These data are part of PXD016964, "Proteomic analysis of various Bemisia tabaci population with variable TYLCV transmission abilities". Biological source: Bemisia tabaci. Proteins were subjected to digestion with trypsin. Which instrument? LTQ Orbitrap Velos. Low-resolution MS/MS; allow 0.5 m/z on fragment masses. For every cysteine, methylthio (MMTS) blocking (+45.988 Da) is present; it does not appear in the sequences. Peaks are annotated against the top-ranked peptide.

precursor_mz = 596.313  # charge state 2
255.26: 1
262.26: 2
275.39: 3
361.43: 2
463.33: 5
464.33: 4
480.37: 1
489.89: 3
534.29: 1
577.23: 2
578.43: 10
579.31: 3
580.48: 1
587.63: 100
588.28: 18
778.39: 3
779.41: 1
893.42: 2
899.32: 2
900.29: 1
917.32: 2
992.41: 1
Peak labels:
y2 +KK 275.39
y5 +TSD 578.43
y7 +SL 778.39
precursor-H2O^2+ 587.63
precursor-NH3^2+ 588.28
y5 13C 579.31
y7 13C 779.41
Match: QAVDSLTSDKK 99%
Share of listed intensity explained: 82%; Backbone bonds with an ion: 3 of 10; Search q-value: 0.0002; From protein: 26S proteasome non-ATPase regulatory subunit 4 (BEMITA_LOCUS1728, A0A9P0A1M1); Position in protein: 358-368; Order not fixed by the main ion series: Q1-D4, S5-L6, T7-D9